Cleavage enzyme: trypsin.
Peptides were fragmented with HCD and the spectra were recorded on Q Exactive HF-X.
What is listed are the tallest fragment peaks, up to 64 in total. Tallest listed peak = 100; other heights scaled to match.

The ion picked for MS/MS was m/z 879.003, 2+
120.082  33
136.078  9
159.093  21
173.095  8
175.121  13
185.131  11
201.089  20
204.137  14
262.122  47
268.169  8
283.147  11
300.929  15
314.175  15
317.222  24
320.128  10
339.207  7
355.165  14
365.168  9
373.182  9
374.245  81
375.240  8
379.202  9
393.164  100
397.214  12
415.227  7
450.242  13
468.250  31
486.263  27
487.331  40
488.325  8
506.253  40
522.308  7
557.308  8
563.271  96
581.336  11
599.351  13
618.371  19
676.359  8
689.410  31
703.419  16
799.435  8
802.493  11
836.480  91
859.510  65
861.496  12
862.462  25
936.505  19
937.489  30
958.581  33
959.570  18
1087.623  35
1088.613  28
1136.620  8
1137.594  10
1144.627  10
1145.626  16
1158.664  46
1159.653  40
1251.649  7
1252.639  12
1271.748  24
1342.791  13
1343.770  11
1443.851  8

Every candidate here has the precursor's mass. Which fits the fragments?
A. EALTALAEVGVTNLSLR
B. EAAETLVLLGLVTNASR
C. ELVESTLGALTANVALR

The answer is A. Series b and y, matched ions: 17 for A, 3 for B and 1 for C.

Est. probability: 0.99
Matched peaks:
173.10,a(2)
175.12,y(1)
201.09,b(2)
314.18,b(3)
375.24,y(3)
397.21,b(4)-18
415.23,b(4)
468.25,b(5)-18
486.26,b(5)
488.33,y(4)
581.34,b(6)-18
599.35,b(6)
703.42,y(6)
799.44,b(8)
802.49,y(7)
859.51,y(8)
958.58,y(9)
1087.62,y(10)
1158.66,y(11)
1271.75,y(12)
1342.79,y(13)